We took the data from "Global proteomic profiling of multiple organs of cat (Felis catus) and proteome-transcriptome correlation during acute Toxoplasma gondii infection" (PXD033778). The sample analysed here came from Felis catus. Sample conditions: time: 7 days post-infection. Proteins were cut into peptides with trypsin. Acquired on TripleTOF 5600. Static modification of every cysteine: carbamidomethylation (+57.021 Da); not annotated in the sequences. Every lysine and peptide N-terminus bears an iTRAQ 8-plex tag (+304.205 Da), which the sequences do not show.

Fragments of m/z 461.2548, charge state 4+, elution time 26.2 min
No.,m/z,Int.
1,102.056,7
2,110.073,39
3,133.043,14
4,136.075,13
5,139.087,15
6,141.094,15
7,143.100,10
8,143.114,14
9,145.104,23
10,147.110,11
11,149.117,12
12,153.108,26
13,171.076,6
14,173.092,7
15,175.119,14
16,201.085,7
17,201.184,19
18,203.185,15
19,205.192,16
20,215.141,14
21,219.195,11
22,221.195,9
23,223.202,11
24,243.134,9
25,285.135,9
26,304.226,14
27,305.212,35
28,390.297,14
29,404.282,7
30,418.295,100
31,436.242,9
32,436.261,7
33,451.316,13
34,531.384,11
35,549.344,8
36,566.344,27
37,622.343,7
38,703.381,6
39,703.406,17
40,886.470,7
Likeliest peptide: LLEACTFHKD (90%)
Theoretical neutral mass: 1840.9967 Da
Mass error: -3.6 ppm
Matched intensity: 42%
Bond coverage: 4 of 9
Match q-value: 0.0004
From protein: Serotransferrin (TF, A0ABI7XZV6)
Organism: Felis catus
Assigned peaks: 102.056 -> immonium E, 110.073 -> immonium H, 133.043 -> immonium C(cam), 305.212 -> cleaved tag, 390.297 -> a1, 418.295 -> b1, 531.384 -> b2, 566.344 -> y2, 703.406 -> y3